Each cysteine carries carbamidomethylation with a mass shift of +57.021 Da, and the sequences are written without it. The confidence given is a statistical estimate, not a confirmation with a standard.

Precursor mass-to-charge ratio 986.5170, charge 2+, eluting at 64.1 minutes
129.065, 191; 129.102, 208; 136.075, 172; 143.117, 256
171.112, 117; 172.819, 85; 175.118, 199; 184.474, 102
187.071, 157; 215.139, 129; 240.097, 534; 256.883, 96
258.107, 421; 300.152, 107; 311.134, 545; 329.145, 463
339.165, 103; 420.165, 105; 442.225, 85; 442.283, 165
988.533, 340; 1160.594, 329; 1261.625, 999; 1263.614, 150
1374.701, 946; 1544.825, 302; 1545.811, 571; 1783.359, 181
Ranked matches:
  EQAVGILTGDNTATLEALR	strong, 90%
Modifications: none | Chemical formula: C83H142N24O31 | Calculated mass: 1971.0273 Da | Error: -4.0 ppm | Backbone bonds with an ion: 8 of 18 | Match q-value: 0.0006
Identified fragments: 143.117: AV-28 internal, 171.112: AV internal, 175.118: y1, 215.139: LT internal, 240.097: b2-18, 258.107: b2, 311.134: b3-18, 329.145: b3, 988.533: y9, 1160.594: y11, 1261.625: y12, 1374.701: y13, 1544.825: y15

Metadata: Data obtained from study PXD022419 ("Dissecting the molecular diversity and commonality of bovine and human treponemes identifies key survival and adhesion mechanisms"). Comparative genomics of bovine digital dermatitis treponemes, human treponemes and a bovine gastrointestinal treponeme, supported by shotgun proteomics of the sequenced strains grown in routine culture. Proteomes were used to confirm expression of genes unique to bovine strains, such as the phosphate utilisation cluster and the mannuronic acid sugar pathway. Recorded for this sample: material: cell pellet. The proteins underwent trypsin digestion. Instrument of acquisition: Q Exactive.